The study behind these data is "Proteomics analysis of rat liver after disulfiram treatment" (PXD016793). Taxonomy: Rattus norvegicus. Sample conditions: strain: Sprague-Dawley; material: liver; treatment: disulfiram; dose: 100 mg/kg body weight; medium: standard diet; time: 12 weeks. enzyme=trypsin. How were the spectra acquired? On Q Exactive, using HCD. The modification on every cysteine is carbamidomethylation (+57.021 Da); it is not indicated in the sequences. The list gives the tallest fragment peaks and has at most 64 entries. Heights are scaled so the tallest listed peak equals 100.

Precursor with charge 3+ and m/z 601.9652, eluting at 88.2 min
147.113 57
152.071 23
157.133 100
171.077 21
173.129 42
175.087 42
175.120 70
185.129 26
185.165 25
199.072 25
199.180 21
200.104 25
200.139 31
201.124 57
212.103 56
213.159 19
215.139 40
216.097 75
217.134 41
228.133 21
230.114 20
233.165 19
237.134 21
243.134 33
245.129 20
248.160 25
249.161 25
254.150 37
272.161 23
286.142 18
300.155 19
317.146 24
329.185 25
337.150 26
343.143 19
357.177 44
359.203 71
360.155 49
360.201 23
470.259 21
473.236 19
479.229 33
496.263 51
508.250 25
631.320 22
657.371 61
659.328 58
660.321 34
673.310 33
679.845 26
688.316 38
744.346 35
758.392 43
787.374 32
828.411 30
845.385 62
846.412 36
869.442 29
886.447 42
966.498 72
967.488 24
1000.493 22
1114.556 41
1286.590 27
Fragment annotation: {"b2+": 216.097, "y3+": 359.203, "y1+": 175.120, "y5+": 659.328, "y4+": 496.263, "internal PFD": 360.155, "internal DLQ": 357.177, "y6+": 758.392, "y7+": 886.447, "y9+": 1114.556, "y11++": 679.845, "b2-NH3+": 199.072, "b3+": 317.146, "y10++": 631.320, "internal PFDL": 473.236}
Proposed peptide: TNTQPFDLQVYHPSR with an M+1 precursor
ID confidence: probable
Other contenders: none
Modified residues: none
Formula: C80H119N23O25
Share of listed intensity explained: 29%
Measured neutral mass: 1802.874 Da (M+1 peak)